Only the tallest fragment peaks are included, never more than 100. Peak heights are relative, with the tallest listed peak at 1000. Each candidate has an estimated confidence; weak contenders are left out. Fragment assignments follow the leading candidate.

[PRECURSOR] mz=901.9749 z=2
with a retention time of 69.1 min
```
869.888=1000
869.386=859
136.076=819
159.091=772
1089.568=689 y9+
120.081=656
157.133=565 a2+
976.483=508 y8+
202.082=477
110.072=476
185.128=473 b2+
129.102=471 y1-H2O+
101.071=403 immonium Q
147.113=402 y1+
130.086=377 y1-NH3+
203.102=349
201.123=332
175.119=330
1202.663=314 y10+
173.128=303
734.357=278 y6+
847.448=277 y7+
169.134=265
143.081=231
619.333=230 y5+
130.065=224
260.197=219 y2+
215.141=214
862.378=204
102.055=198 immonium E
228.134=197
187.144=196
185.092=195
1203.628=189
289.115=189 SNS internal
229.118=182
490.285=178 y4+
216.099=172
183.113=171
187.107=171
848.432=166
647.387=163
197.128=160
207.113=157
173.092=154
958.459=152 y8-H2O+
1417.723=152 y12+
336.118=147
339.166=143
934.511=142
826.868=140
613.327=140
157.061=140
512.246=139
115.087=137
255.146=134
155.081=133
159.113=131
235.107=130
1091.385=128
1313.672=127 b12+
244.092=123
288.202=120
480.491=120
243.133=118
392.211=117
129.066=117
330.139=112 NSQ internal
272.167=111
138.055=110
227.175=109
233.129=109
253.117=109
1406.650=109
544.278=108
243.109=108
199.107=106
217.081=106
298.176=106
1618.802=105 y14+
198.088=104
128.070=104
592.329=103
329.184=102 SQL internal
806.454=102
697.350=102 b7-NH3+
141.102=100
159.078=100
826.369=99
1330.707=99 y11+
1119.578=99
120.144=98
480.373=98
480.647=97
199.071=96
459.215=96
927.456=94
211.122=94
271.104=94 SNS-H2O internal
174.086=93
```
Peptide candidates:
- ALSNSQLLELDETELK | 0.99
Calculated monoisotopic mass: 1801.9309 Da
Precursor error: +2.4 ppm
Bonds covered: 12 of 15
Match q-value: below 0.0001
Precursor neutral mass: 1801.935 Da

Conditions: The sample under study is from Drosophila melanogaster. Enzyme used for proteolysis: trypsin. Note that the data were acquired on Q Exactive with HCD fragmentation.